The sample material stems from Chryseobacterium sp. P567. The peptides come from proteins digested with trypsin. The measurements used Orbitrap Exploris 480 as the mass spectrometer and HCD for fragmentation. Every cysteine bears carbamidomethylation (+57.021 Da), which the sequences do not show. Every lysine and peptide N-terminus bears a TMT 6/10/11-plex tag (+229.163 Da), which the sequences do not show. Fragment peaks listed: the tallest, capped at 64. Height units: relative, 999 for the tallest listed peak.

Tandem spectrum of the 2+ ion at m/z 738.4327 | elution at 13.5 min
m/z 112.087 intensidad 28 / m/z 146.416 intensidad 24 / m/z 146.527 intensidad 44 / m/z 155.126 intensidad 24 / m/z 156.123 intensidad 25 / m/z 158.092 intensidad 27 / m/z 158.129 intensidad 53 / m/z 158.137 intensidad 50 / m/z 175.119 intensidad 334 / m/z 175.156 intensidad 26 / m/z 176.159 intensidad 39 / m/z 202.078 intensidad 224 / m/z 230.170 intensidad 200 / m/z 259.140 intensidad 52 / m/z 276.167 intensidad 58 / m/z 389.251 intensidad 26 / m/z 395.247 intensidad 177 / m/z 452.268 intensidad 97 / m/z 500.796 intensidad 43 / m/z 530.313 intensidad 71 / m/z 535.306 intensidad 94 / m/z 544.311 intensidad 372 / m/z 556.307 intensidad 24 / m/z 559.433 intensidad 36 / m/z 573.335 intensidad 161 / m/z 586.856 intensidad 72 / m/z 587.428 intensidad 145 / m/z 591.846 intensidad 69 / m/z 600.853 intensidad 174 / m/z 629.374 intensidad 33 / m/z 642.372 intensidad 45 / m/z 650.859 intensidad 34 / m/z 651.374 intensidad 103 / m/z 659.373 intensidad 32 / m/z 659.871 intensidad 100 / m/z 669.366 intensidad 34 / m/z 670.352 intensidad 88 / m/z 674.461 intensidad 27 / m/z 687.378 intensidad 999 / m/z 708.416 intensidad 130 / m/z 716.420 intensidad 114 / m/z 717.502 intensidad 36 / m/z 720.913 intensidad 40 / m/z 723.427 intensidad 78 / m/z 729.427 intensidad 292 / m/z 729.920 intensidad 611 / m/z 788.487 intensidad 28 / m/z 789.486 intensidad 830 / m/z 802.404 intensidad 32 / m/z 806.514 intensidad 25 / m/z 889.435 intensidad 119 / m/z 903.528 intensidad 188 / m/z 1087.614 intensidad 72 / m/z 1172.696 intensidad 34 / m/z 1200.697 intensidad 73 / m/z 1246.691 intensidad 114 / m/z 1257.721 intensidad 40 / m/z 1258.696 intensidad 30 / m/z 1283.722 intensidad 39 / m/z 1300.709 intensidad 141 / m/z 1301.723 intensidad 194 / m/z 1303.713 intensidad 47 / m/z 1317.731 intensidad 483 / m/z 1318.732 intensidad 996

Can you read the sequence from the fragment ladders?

The precursor ion at m/z 738.4327 carries charge 2+, so its neutral mass is 1474.851 Da.

y ions: C-terminus first, starting mass water plus a proton (19.018):
y1 175.119: +156.101 = R
y2 276.167: +101.048 = T
y3 389.251: +113.084 = L/I
y5 573.335: +184.084 = a gap that fits P + S (order open)
y6 687.378: +114.043 = N
y7 802.404: +115.026 = D
y8 889.435: +87.031 = S
Last y ion to whole peptide (MH+): 586.42 = K(+229.16) with the terminal +229.16

b ions read from the N-terminal end; the starting point is a proton (1.007):
b1 587.428: +586.421 = K(+229.16) with the terminal +229.16
b2 674.461: +87.033 = S
b3 789.486: +115.025 = D
b4 903.528: +114.042 = N
b6 1087.614: +184.086 = a gap that fits P + S (order open)
b7 1200.697: +113.083 = L/I
Last b -> MH+ - H2O (whole peptide): 257.15 = a gap that fits R + T (order open)

Reading, N- to C-terminus: KSDN(184.086 Da)LTR (unresolved stretches are given as masses). Each L may be isoleucine.

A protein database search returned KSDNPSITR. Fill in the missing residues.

184.086: PS, 184.085 by calculation
Whole peptide: calculated 1474.851 Da, measured 1474.851.

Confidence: firm, 99%
Matched peaks: 112.087 is immonium R-NH3, 158.092 is y1-NH3, 175.119 is y1, 230.170 is tag ion, 259.140 is y2-NH3, 276.167 is y2, 389.251 is y3, 452.268 is b4²⁺, 500.796 is b5²⁺, 535.306 is b6-H2O²⁺, 544.311 is b6²⁺, 556.307 is y5-NH3, 559.433 is a1, 573.335 is y5, 587.428 is b1, 591.846 is b7-H2O²⁺, 600.853 is b7²⁺, 642.372 is b8-H2O²⁺, 651.374 is b8²⁺, 669.366 is y6-H2O, 670.352 is y6-NH3, 674.461 is b2, 687.378 is y6, 729.427 is precursor-H2O²⁺, 729.920 is precursor-NH3²⁺, 789.486 is b3, 802.404 is y7, 889.435 is y8, 903.528 is b4, 1087.614 is b6, 1172.696 is a7, 1200.697 is b7